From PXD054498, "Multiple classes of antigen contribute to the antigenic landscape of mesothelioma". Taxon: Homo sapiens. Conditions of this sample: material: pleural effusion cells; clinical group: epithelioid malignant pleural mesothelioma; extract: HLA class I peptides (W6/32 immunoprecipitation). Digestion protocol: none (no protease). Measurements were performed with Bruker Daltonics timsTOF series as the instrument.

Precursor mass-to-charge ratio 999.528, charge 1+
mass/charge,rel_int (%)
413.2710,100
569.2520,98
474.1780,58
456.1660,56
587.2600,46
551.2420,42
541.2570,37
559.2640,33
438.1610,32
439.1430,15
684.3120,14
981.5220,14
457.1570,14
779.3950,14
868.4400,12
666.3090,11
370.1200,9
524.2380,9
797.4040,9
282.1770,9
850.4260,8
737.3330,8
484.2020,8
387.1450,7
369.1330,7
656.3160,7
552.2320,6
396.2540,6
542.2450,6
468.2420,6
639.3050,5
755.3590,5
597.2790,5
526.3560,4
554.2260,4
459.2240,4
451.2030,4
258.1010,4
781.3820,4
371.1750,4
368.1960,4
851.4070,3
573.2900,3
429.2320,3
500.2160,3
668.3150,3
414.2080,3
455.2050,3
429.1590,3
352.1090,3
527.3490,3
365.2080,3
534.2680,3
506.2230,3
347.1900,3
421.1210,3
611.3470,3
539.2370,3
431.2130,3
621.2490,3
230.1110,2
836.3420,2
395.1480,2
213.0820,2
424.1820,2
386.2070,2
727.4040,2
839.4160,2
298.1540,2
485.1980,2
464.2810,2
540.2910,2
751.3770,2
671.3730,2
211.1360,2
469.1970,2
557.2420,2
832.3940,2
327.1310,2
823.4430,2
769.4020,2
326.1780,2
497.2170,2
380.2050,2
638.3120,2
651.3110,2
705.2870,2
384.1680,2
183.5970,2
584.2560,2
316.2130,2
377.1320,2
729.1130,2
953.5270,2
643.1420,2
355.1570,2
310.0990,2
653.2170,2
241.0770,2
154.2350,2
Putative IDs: {"QEESIPIAL": "99%"}
Mods: none | Molecular formula: C44H74N10O16 | Intensity explained: 60% | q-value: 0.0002 | From protein: Probable ATP-dependent RNA helicase DDX6 (DDX6, P26196) | Neutral mass: 998.521 Da | Order not shown by the fragments: Q1-E2
Fragment annotation: 316.2130 is y3 | 413.2710 is y4 | 526.3560 is y5 | 258.1010 is b2 | 387.1450 is b3 | 474.1780 is b4 | 587.2600 is b5 | 684.3120 is b6 | 797.4040 is b7 | 868.4400 is b8 | 456.1660 is b4-H2O | 457.1570 is b4-NH3 | 569.2520 is b5-H2O | 666.3090 is b6-H2O | 779.3950 is b7-H2O | 850.4260 is b8-H2O | 851.4070 is b8-NH3 | 230.1110 is a2 | 559.2640 is a5 | 656.3160 is a6 | 769.4020 is a7 | 981.5220 is parent-H2O | 282.1770 is internal PIA